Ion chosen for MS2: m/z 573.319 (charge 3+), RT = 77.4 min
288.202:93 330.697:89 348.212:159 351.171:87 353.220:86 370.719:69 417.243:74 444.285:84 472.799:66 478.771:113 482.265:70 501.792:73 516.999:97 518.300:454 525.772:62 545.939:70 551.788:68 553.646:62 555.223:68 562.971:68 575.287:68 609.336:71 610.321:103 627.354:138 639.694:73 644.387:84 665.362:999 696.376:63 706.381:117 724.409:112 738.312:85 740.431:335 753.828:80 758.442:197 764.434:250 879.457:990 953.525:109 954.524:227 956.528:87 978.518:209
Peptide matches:
  QKIEQLVDVFTELR, probability 0.99
Modified residues: none | Elemental formula: C77H128N20O24 | Calculated monoisotopic mass: 1716.9410 Da | Intensity explained: 65% | Backbone bonds with an ion: 8 of 13 | Observed mass: 1716.935 Da
Interpreted peaks:
m/z 288.20: y2
m/z 353.22: b3-NH3
m/z 370.72: b6(2+)
m/z 417.24: y3
m/z 482.27: b4-NH3
m/z 518.30: y4
m/z 609.34: b5-H2O
m/z 610.32: b5-NH3
m/z 627.35: b5
m/z 665.36: y5
m/z 740.43: b6
m/z 764.43: y6
m/z 879.46: y7
m/z 954.52: b8
m/z 978.52: y8

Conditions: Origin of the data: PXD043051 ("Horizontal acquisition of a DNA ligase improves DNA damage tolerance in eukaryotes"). The sample analysed here came from Adineta vaga. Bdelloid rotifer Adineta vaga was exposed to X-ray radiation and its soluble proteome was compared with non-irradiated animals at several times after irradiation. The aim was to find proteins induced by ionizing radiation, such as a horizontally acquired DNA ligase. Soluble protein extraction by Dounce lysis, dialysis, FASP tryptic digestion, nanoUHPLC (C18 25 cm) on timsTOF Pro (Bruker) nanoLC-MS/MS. Experimental condition: material: whole animal soluble protein extract. Peptides were produced with trypsin as the protease. Spectrometer: timsTOF Pro.